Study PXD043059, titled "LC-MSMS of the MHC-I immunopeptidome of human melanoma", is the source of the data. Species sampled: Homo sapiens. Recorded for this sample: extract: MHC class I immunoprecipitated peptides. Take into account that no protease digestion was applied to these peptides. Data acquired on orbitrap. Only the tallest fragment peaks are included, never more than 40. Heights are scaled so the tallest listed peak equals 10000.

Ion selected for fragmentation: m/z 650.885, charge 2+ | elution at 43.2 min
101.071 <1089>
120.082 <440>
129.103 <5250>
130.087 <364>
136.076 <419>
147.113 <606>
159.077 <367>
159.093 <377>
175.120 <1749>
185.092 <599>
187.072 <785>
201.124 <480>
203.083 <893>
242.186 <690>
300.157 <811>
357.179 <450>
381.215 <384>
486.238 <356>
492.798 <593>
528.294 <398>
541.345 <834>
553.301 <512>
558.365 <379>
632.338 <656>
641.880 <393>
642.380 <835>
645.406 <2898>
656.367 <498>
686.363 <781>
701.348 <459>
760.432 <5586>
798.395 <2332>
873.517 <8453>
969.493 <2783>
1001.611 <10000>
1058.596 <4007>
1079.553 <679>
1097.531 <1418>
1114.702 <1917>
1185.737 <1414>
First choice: DAIKLDSGVVKR
Reliability: 99%
Lower-ranked matches: none found
Modified residues: none; Calculated mass: 1299.7510 Da; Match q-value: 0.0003; From protein: Serine/threonine-protein kinase DCLK1 (DCLK1, O15075); Residues: 222-233; Taxon: Homo sapiens; Residues the ladder does not order: G8-K11
Fragment matches:
| m/z | ion |
|---|---|
| 1001.611 | y9 |
| 873.517 | y8 |
| 760.432 | y7 |
| 645.406 | y6 |
| 1114.702 | y10 |
| 175.120 | y1 |
| 1185.737 | y11 |
| 642.380 | precursor-NH3^2 |
| 541.345 | b5 |
| 300.157 | b3 |
| 187.072 | b2 |
| 242.186 | int(IK) |
| 492.798 | y9-NH3^2 |
| 656.367 | b6 |
| 641.880 | precursor-H2O^2 |
| 558.365 | y5 |
| 159.077 | a2 |